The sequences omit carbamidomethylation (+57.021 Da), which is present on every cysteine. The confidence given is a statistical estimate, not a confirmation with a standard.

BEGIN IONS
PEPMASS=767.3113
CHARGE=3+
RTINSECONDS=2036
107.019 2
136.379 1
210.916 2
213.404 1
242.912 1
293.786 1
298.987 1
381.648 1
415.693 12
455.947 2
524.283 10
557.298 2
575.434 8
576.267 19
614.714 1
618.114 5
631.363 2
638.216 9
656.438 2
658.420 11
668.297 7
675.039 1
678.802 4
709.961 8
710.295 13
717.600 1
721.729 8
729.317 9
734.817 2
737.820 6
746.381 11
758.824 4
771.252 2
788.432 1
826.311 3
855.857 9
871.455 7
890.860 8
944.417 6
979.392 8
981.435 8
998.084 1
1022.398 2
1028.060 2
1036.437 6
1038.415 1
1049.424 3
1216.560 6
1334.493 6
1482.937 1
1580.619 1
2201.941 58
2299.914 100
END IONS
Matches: {"GDS(ph)KKDDEENY(ph)LDLFSHK": "low, 60%", "something else": "low, 40%"}
Peak annotations:
- 631.363: y5
- 729.317: y11-NH3++
- 737.820: y11++
- 746.381: y6
- 826.311: b7
- 1216.560: y9

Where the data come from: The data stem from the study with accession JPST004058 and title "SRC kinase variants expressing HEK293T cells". The analysed material came from Homo sapiens. Experimental condition: strain: HEK293T; material: cell lysate; extract: TiO2 phosphopeptide enrichment. Digested with trypsin.